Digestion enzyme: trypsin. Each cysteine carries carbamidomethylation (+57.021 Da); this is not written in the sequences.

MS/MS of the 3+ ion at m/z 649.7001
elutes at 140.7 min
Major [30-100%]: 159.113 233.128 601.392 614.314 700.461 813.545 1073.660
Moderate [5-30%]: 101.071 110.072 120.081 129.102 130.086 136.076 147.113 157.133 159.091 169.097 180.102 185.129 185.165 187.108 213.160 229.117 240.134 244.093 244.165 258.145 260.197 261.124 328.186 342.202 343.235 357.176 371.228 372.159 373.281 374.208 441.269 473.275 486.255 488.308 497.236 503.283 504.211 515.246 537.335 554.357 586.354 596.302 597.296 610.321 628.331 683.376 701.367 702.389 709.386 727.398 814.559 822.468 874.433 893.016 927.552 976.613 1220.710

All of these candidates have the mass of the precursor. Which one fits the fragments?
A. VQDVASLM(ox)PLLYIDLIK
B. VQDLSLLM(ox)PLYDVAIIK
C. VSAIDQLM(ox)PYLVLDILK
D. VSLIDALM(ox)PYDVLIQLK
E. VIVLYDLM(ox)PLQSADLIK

Answer C: VSAIDQLM(ox)PYLVLDILK. Matched b and y ions by option: 5 for A, 3 for B, 17 for C, 3 for D and 5 for E.

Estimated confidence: 0.99
Ion assignments: y1 (147.113) | y2 (260.197) | y3 (373.281) | y4 (488.308) | y5 (601.392) | y6 (700.461) | y7 (813.545) | y8 (976.613) | y9 (1073.660) | y9++ (537.335) | b2 (187.108) | b3 (258.145) | b4 (371.228) | b5 (486.255) | b6 (614.314) | b7 (727.398) | b8 (874.433) | y1-H2O (129.102) | y1-NH3 (130.086) | b2-H2O (169.097) | b3-H2O (240.134) | b6-H2O (596.302) | b7-H2O (709.386) | a2 (159.113) | a4 (343.235) | int(AI-CO) (157.133) | int(AI) (185.129) | int(LV-CO) (185.165) | int(LV) (213.160) | int(ID) (229.117) | int(PY-CO) (233.128) | int(DQ) (244.093) | int(PY) (261.124) | int(VLD) (328.186) | int(LDI) (342.202) | int(IDQ) (357.176) | int(PYL) (374.208) | int(LVLD) (441.269) | int(PYLV) (473.275) | int(DQLM(ox)) (504.211) | imm Q (101.071) | imm Y (136.076)